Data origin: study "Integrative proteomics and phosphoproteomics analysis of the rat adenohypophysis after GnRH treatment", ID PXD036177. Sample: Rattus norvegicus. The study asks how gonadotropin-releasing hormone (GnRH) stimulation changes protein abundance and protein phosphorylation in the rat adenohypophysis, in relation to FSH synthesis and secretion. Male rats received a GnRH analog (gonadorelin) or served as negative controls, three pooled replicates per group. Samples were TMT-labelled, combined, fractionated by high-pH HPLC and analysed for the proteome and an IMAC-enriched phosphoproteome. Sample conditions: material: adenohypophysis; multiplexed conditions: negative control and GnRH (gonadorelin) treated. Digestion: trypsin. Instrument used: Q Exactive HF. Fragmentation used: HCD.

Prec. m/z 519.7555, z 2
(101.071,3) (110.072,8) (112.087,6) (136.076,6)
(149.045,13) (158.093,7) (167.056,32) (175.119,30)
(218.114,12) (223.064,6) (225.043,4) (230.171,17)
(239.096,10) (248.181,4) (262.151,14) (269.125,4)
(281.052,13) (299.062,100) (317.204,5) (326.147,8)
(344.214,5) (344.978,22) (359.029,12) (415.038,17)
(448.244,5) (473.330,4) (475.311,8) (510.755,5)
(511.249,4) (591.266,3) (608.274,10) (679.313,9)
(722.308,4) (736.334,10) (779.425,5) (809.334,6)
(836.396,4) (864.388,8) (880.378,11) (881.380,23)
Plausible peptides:
#1 [+229.1629]-SMC[+57.0215]AGQR (near certain, 99%)
Molecular formula: C37[13C]4H72N13[15N]O13S2
Monoisotopic mass: 1037.4949 Da
Precursor error: +1.5 ppm
Bonds covered: 6 of 6
Observed mass: 1037.496 Da
Order taken from the database: none
Fragment matches: 101.07 -> Q immonium | 112.09 -> R-NH3 immonium | 158.09 -> y1-NH3 | 175.12 -> y1 | 230.17 -> intact tag | 317.20 -> b1 | 448.24 -> b2 | 510.76 -> parent-H2O++ | 591.27 -> y5 | 608.27 -> b3 | 679.31 -> b4 | 722.31 -> y6 | 736.33 -> b5 | 836.40 -> a6 | 864.39 -> b6